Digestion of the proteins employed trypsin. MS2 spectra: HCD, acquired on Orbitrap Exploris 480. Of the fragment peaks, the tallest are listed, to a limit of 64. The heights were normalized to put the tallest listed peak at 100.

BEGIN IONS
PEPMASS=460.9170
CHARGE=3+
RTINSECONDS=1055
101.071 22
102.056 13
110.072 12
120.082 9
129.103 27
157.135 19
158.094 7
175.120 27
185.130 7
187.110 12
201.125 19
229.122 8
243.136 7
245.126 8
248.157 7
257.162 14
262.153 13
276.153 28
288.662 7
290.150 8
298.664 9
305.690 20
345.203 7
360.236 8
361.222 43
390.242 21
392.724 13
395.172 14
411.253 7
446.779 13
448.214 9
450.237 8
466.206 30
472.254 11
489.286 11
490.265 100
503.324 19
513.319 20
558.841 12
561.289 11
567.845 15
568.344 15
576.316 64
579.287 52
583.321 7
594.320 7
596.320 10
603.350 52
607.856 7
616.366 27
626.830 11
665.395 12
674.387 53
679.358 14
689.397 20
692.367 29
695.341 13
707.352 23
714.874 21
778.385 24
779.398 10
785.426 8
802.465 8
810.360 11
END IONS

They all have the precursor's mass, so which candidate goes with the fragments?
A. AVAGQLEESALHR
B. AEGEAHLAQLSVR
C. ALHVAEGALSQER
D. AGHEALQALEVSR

(D)

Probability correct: 0.99
Fragment annotation: a2 = 101.071, imm. E = 102.056, imm. H = 110.072, AL-CO internal = 157.135, y1-NH3 = 158.094, y1 = 175.120, AL internal = 185.130, VS internal = 187.110, EV-CO internal = 201.125, EV internal = 229.122, LE internal = 243.136, y2-NH3 = 245.126, y2 = 262.153, b6^2 = 290.150, y3 = 361.222, y7-H2O^2 = 392.724, b4 = 395.172, b5 = 466.206, y4-H2O = 472.254, y4 = 490.265, b6-H2O = 561.289, b6 = 579.287, y5 = 603.350, y11^2 = 626.830, y6 = 674.387, a7 = 679.358, b7 = 707.352, b8 = 778.385, y7-NH3 = 785.426
Likely interfering peptide: KSSFELLSEGRK/3 at m/z 460.92, with y3 = 360.236, b4 = 450.237, y5 = 576.316, y6 = 689.397, b6 = 692.367